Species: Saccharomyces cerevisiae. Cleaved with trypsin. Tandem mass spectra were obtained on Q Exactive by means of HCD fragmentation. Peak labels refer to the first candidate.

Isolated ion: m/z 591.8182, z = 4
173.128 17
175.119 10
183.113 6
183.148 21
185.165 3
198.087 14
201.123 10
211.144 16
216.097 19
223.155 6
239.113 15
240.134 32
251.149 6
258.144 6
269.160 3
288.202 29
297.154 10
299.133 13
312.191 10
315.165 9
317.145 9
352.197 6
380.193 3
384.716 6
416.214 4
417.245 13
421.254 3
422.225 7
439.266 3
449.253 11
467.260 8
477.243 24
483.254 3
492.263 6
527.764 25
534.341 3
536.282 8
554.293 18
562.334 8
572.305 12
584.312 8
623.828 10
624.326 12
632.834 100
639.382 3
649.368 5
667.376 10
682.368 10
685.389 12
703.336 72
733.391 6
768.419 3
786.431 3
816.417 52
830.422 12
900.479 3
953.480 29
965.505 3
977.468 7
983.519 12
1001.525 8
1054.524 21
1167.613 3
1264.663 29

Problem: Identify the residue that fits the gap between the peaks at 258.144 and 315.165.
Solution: The distance between the peaks is 57.021, which fits the residue mass of glycine (G), 57.021.

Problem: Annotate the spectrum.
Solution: {"175.119": "y1+ +R", "288.202": "y2+ +I", "417.245": "y3+ +E", "703.336": "y6+ +GND", "816.417": "y7+ +L", "953.480": "y8+ +H", "477.243": "y8++", "1054.524": "y9+ +T", "527.764": "y9++", "1167.613": "y10+ +L", "584.312": "y10++", "1264.663": "y11+ +P", "632.834": "y11++", "422.225": "y11+++", "682.368": "y12++ +V", "258.144": "b2+ +EK", "315.165": "b3+ +G", "572.305": "b6+ +GIS", "685.389": "b7+ +I", "786.431": "b8+ +T", "900.479": "b9+ +N", "1001.525": "b10+ +T", "623.828": "y11-H2O++", "624.326": "y11-NH3++", "240.134": "b2-H2O+", "297.154": "b3-H2O+", "467.260": "b5-H2O+", "554.293": "b6-H2O+", "667.376": "b7-H2O+", "768.419": "b8-H2O+", "384.716": "b8-H2O++", "983.519": "b10-H2O+", "492.263": "b10-H2O++", "965.505": "b19-H2O++", "173.128": "int IS-CO", "183.113": "int IS-H2O", "183.148": "int PL-CO", "198.087": "int TN-H2O", "201.123": "int IS", "211.144": "int PL", "216.097": "int TN", "223.155": "int HL-CO", "239.113": "int TH", "251.149": "int HL", "299.133": "int TNT-H2O", "312.191": "int PLT", "317.145": "int TNT", "352.197": "int LTH", "416.214": "int SITN", "449.253": "int PLTH", "562.334": "int PLTHL"}

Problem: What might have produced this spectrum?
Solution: EKGGISITNTVPLTHLGNDEIR
Certainty: confident, 99%

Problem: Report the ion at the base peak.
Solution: The identity of the m/z 632.834 peak is y11++: the last 11 residues (PLTHLGNDEIR), charge 2+.

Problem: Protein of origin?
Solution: Ribosome-interacting GTPase 1 (RBG1, P39729), residues 186 to 207.

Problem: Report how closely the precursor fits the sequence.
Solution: m/z (calc) = 591.8184; error = -0.3 ppm.